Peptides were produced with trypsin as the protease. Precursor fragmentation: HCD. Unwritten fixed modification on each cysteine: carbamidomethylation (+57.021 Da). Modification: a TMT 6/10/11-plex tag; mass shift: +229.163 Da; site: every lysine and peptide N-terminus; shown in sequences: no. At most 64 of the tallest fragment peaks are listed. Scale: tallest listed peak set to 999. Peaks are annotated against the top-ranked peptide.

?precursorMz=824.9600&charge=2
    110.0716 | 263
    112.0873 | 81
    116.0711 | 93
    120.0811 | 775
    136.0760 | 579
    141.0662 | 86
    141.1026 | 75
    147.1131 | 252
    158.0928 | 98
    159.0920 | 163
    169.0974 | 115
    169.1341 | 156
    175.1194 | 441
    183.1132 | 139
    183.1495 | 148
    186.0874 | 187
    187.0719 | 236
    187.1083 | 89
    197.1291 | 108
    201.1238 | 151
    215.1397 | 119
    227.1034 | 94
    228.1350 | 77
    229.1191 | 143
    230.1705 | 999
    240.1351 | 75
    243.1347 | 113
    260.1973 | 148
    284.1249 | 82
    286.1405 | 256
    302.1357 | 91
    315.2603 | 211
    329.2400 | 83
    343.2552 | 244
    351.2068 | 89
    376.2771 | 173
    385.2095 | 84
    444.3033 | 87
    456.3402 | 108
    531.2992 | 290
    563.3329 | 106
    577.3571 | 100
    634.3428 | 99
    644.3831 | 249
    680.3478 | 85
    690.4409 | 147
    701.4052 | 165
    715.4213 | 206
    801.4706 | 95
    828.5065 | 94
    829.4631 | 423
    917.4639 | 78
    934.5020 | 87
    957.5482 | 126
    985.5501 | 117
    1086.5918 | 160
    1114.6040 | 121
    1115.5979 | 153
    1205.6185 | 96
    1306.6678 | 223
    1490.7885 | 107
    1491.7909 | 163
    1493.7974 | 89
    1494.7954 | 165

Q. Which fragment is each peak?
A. 112.0873 is imm R-NH3, 120.0811 is imm F, 158.0928 is y1-NH3, 175.1194 is y1, 230.1705 is cleaved tag, 315.2603 is a1, 343.2552 is b1, 385.2095 is internal AAEL, 444.3033 is b2, 563.3329 is y4, 715.4213 is b5, 828.5065 is b6, 934.5020 is y7, 957.5482 is b7, 1086.5918 is b8, 1205.6185 is y10, 1306.6678 is y11

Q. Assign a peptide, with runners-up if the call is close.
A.
1) ITAAELEELFQR	98%